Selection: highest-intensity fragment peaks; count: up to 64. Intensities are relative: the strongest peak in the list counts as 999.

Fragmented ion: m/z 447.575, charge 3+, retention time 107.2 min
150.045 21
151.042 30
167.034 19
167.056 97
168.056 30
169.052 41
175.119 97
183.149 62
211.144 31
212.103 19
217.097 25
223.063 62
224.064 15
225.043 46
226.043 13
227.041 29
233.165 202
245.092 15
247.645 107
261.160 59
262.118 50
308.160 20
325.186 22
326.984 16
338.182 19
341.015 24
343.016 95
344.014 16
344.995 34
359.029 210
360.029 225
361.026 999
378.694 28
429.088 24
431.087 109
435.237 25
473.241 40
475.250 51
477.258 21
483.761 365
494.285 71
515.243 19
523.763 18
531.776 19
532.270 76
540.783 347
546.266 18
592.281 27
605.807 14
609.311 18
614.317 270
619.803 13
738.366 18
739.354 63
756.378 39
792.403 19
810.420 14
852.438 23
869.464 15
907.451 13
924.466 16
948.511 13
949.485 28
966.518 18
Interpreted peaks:
  175.119 y1 +R
  494.285 y3 +YR
  247.645 y3^2
  609.311 y4 +D
  756.378 y5 +F
  378.694 y5^2
  869.464 y6 +L
  435.237 y6^2
  966.518 y7 +P
  483.761 y7^2
  540.783 y8^2 +N
  614.317 y9^2 +F
  261.160 b2 +IF
  477.258 y3-NH3
  592.281 y4-NH3
  738.366 y5-H2O
  739.354 y5-NH3
  852.438 y6-NH3
  948.511 y7-H2O
  949.485 y7-NH3
  475.250 y7-NH3^2
  531.776 y8-H2O^2
  532.270 y8-NH3^2
  605.807 y9-NH3^2
  233.165 a2
  183.149 internal PL-CO
  211.144 internal PL
  212.103 internal NP
  262.118 internal FN
  325.186 internal NPL
  473.241 internal PLFD
  792.403 internal PLFDYR
Hits: {"IFNPLFDYRR": 0.99}
Modifications: none
Molecular formula: C64H93N17O15
Bond coverage: 8 of 9
Organism: Aquifex aeolicus
Order not shown by the fragments: Y8-R9

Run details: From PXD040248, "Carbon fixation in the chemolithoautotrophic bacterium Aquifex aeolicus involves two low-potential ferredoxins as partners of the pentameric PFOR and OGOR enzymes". organism=Aquifex aeolicus. Recorded for this sample: strain: VF5; material: cells; medium: SME mineral medium with H2/CO2 and thiosulfate; time: late exponential phase; extract: soluble fraction. Protease: trypsin. Run on Q Exactive, fragmented with HCD.